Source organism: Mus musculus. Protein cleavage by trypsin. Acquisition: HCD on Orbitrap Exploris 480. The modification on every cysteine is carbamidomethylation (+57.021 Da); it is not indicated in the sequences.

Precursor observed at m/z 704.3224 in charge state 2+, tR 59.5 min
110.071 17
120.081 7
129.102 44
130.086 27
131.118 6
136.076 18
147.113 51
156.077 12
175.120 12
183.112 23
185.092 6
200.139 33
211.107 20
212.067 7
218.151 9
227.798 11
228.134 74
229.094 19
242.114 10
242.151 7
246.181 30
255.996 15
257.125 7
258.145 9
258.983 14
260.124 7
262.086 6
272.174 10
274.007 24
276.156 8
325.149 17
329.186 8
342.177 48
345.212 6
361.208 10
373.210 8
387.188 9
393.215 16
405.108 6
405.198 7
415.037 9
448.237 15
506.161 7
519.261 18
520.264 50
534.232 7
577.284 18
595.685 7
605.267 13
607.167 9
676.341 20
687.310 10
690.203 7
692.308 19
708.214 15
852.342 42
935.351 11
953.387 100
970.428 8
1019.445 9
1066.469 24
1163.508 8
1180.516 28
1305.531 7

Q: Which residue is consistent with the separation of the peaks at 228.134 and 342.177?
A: The interval measures 114.043 and matches asparagine (N), residue mass 114.043.

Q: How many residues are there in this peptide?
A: Peptide length = 12 residues.

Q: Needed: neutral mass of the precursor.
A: Computed: 1406.630 Da. Method: (m/z − 1.00728) × 2.

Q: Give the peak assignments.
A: y1-18 = 129.102; y1-17 = 130.086; y1 = 147.113; a2 = 200.139; b2-17 = 211.107; b2 = 228.134; int(NN) = 229.094; y2 = 246.181; int(TC) = 262.086; b3-17 = 325.149; b3 = 342.177; y3 = 361.208; int(CDE) = 405.108; y4 = 448.237; y5 = 577.284; y6 = 692.308; y7 = 852.342; y8 = 953.387; y9 = 1066.469; y10 = 1180.516

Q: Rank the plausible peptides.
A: LNNLTCDESDVK
Assignment confidence: secure

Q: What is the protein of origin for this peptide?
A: Elongator complex protein 4 (Elp4, Q9ER73), residues 354 to 365.

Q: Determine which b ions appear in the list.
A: b2 and b3.